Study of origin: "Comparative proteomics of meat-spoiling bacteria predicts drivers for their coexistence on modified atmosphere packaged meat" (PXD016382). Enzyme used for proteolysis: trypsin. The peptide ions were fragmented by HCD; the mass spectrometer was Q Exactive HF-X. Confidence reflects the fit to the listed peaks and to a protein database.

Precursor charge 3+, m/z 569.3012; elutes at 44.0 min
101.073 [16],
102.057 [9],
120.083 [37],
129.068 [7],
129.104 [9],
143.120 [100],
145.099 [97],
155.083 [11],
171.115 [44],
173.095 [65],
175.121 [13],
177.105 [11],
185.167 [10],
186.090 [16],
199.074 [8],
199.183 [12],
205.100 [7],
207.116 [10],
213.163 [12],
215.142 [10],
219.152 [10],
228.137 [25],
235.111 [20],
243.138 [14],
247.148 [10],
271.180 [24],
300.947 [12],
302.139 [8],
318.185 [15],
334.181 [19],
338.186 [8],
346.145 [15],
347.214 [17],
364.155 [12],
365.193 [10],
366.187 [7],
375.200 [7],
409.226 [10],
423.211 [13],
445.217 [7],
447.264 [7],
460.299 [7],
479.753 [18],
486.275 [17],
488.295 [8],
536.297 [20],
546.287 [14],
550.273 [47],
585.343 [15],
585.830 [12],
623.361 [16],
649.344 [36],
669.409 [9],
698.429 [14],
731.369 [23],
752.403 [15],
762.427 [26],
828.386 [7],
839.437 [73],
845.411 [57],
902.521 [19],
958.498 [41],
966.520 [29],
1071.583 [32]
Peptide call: TAESFVLINGQHAYR (99%)
Mods: none | Chemical formula: C76H116N22O23 | Monoisotopic mass: 1704.8584 Da | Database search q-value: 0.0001 | Protein's organism: Brochothrix thermosphacta | Observed mass: 1704.882 Da
What each peak is: 101.073 is imm. Q | 102.057 is imm. E | 120.083 is imm. F | 145.099 is a2 | 155.083 is b2-H2O | 173.095 is b2 | 175.121 is y1 | 302.139 is b3 | 334.181 is int(SFV) | 338.186 is y2 | 346.145 is int(ESF-H2O) | 364.155 is int(ESF) | 366.187 is y6^2 | 409.226 is y3 | 423.211 is y7^2 | 447.264 is int(SFVL) | 479.753 is y8^2 | 536.297 is y9^2 | 546.287 is y4 | 585.830 is y10^2 | 649.344 is b12^2 | 731.369 is y6 | 828.386 is y7-NH3 | 845.411 is y7 | 958.498 is y8 | 1071.583 is y9
Probable second peptide in the scan: AVGFLVGQAM(ox)K [z=2] - 171.115 is b2 | 228.137 is b3 | 365.193 is y3 | 488.295 is b5 | 550.273 is y5 | 762.427 is y7 | 966.520 is y9